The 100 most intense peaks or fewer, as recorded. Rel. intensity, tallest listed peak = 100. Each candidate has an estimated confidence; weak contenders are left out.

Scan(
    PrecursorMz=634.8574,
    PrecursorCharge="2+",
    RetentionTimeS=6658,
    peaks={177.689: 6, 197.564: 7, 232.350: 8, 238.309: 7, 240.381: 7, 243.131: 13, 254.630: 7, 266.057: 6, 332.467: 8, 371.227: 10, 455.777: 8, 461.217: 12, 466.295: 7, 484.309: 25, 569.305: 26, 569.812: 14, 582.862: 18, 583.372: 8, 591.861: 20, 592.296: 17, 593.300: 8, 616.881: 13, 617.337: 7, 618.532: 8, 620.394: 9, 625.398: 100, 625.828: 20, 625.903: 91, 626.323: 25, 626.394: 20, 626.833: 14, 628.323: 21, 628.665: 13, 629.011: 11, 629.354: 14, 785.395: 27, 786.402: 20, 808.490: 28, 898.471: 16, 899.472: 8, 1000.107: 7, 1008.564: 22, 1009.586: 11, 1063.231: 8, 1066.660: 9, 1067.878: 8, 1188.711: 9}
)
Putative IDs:
- LEKLPQVAEEI, firm, 99%
Calculated mass: 1267.7024 Da | Intensity explained: 29% | Bonds covered: 6 of 10 | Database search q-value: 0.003 | Protein's organism: Homo sapiens
Fragment annotation: [(243.131, "b2"), (371.227, "b3"), (461.217, "y4"), (466.295, "b4-H2O"), (484.309, "b4"), (569.305, "b10++"), (569.812, "b10++ M+1"), (785.395, "y7"), (786.402, "y7 M+1"), (808.490, "b7"), (898.471, "y8"), (899.472, "y8 M+1"), (1008.564, "b9")]

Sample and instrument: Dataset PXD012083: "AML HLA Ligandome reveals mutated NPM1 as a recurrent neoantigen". The specimen is from Homo sapiens. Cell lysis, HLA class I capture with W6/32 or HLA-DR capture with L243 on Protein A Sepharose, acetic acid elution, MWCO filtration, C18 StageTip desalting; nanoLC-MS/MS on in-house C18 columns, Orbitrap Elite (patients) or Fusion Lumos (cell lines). Experimental condition: material: peripheral blood mononuclear cells; clinical group: acute myeloid leukemia; extract: HLA-bound peptides (immunoprecipitation). No protease step here; the peptides were measured undigested. Precursors were fragmented using CID.